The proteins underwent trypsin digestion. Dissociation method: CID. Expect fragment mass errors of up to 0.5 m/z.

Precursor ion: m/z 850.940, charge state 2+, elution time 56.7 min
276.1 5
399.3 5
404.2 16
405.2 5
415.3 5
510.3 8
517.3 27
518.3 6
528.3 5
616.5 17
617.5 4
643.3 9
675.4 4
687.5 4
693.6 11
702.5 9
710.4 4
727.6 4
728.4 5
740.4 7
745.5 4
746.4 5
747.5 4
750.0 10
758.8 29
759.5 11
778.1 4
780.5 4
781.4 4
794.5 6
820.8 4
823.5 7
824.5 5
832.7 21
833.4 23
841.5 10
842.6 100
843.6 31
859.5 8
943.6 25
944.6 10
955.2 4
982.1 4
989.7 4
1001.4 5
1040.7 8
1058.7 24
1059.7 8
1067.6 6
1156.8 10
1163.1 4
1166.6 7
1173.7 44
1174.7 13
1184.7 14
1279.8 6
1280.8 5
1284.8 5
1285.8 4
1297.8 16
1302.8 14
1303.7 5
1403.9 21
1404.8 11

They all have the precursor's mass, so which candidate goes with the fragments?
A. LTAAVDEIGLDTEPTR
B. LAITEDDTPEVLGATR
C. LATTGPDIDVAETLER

(B)
Ion types: b and y; matched: 3 for A, 20 for B and 4 for C.

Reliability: almost certain
Matched peaks: 399.3 b4 | 404.2 y4 | 405.2 y4 13C | 510.3 b5-H2O | 517.3 y5 | 518.3 y5 13C | 616.5 y6 | 617.5 y6 13C | 693.6 y13-H2O^2+ | 702.5 y13^2+ | 727.6 y7-H2O | 728.4 y7-NH3 | 745.5 y7 | 750.0 y14-H2O^2+ | 794.5 y15^2+ | 841.5 b8-H2O | 842.6 y8 | 843.6 y8 13C | 859.5 b8 | 943.6 y9 | 944.6 y9 13C | 1040.7 y10-H2O | 1058.7 y10 | 1059.7 y10 13C | 1067.6 b10-H2O | 1156.8 a11 or y11-NH3 | 1166.6 b11-H2O | 1173.7 y11 | 1174.7 y11 13C | 1184.7 b11 | 1279.8 b12-H2O | 1280.8 b12-H2O 13C | 1284.8 y12-H2O | 1297.8 b12 | 1302.8 y12 | 1303.7 y12 13C | 1403.9 y13 | 1404.8 y13 13C